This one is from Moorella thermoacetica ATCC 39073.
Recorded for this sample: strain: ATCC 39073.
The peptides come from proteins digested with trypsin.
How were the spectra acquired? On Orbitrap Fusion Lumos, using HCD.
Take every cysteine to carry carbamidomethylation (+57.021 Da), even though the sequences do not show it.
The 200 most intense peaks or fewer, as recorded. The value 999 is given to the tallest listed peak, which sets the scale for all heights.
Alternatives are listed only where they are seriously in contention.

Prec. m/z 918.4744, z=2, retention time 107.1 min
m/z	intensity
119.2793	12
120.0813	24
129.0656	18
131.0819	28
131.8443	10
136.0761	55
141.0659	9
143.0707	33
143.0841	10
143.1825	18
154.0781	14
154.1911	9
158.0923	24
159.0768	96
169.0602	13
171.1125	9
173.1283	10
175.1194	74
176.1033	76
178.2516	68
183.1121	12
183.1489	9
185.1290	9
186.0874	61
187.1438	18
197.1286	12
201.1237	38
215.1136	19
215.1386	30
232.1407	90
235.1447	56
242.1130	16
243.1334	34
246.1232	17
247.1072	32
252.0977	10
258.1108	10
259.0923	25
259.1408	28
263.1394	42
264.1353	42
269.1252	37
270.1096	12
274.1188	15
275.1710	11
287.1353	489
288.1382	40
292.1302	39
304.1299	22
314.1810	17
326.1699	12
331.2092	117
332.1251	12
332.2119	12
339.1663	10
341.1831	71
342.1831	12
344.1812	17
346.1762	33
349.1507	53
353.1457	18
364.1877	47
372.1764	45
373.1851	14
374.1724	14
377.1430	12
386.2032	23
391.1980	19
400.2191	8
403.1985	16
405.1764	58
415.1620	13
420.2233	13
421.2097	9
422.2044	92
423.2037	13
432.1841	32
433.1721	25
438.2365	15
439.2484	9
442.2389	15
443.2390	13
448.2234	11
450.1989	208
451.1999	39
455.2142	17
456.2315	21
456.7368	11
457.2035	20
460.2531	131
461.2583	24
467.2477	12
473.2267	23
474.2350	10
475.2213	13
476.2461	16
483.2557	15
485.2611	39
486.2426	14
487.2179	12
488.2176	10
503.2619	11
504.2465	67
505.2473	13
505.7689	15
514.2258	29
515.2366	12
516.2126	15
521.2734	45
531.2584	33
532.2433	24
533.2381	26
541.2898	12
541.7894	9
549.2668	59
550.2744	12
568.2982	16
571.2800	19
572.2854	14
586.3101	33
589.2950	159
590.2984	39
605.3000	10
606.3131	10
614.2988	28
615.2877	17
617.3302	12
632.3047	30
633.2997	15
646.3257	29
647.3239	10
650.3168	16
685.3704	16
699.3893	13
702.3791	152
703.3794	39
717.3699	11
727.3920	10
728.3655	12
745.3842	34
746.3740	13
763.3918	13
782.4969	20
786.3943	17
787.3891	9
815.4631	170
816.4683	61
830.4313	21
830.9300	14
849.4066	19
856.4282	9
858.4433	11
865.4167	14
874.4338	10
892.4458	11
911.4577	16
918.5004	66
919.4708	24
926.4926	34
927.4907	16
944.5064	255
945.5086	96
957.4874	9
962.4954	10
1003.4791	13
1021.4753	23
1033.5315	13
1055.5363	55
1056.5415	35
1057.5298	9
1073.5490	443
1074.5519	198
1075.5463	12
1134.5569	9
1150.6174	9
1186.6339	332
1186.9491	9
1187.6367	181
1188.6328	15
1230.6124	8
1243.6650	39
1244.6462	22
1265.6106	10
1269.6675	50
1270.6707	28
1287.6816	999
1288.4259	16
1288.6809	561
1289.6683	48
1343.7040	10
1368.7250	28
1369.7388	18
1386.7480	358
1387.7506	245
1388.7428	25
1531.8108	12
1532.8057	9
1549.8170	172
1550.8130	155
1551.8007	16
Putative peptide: TGQYVTLEELIEEVGR - 0.99
Theoretical neutral mass: 1834.9313 Da
Precursor mass error: +1.6 ppm
Cleavages seen: 14 of 15
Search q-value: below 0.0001
Precursor neutral mass: 1834.934 Da
Interpreted peaks:
131.08  a2
136.08  imm Y
141.07  b2-H2O
158.09  y1-NH3
159.08  b2
173.13  internal VT-CO
175.12  y1
183.11  internal VT-H2O
186.09  internal GQ
187.14  internal TL-CO
197.13  internal TL-H2O
201.12  internal VT
215.11  y2-NH3
215.14  internal TL
232.14  y2
235.14  internal YV-CO
243.13  internal LE
259.09  internal EE
259.14  a3
263.14  internal YV
264.14  internal QY-CO
269.13  b3-H2O
270.11  b3-NH3
287.14  b3
288.14  b3 iso1
292.13  internal QY
314.18  y3-NH3
326.17  internal TLE-H2O
331.21  y3
332.21  y3 iso1
344.18  internal TLE
346.18  internal YVT-H2O
349.15  internal GQY
364.19  internal YVT
372.18  internal LEE
391.20  internal QYV
422.20  a4
423.20  a4 iso1
432.18  b4-H2O
433.17  b4-NH3
442.24  y4-H2O
450.20  b4
451.20  b4 iso1
460.25  y4
461.26  y4 iso1
473.23  internal TLEE
485.26  internal LEEL
521.27  a5
531.26  b5-H2O
532.24  b5-NH3
549.27  b5
550.27  b5 iso1
571.28  y5-H2O
572.29  y5-H2O iso1
589.30  y5
590.30  y5 iso1
632.30  b6-H2O
650.32  b6
685.37  y12-NH3 2+
702.38  y6
703.38  y6 iso1
745.38  b7-H2O
746.37  b7-NH3
815.46  y7
816.47  y7 iso1
830.43  y14-H2O 2+
830.93  y14-H2O 2+ iso1
874.43  b8-H2O
892.45  b8
926.49  y8-H2O
927.49  y8-H2O iso1
944.51  y8
945.51  y8 iso1
1003.48  b9-H2O
1055.54  y9-H2O
1056.54  y9-H2O iso1
1073.55  y9
1074.55  y9 iso1
1075.55  y9 iso2
1186.63  y10
1187.64  y10 iso1
1188.63  y10 iso2
1269.67  y11-H2O
1270.67  y11-H2O iso1
1287.68  y11
1288.68  y11 iso1
1386.75  y12
1387.75  y12 iso1
1388.74  y12 iso2
1531.81  y13-H2O
1532.81  y13-H2O iso1
1549.82  y13
1550.81  y13 iso1